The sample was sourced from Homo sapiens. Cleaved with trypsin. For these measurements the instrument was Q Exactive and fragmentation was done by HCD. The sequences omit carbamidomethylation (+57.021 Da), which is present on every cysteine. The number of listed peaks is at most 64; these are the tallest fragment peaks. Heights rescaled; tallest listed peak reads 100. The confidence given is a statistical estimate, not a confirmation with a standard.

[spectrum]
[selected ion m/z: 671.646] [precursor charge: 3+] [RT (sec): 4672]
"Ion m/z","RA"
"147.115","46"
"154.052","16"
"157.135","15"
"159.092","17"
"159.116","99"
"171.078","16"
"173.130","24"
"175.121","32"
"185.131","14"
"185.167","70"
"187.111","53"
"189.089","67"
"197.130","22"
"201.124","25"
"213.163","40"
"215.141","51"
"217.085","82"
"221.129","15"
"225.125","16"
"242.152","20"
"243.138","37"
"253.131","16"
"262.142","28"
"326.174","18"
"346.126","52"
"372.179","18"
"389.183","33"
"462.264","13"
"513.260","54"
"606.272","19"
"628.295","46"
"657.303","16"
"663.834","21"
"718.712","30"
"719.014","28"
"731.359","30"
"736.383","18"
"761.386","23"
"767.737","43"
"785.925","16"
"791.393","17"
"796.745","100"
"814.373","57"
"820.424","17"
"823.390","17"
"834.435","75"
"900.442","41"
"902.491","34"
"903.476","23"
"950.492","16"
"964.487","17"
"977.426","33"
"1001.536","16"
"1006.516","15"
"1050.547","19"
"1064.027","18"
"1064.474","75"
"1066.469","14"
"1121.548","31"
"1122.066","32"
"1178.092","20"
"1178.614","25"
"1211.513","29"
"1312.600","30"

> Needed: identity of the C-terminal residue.
Arginine [R].

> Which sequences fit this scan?
1) SEEIEITFSYWDGSGHR (confident, 99%)

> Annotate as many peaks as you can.
| m/z | ion |
|---|---|
| 159.092 | immonium W |
| 175.121 | y1 |
| 189.089 | a2 |
| 217.085 | b2 |
| 346.126 | b3 |
| 372.179 | internal EEI |
| 513.260 | y5 |
| 606.272 | y10^2+ |
| 628.295 | y6 |
| 814.373 | y7 |
| 977.426 | y8 |
| 1064.474 | y9 |
| 1211.513 | y10 |
| 1312.600 | y11 |

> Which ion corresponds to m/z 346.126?
m/z 346.126 is identified as b3, representing the first 3 residues (SEE), charge 1+.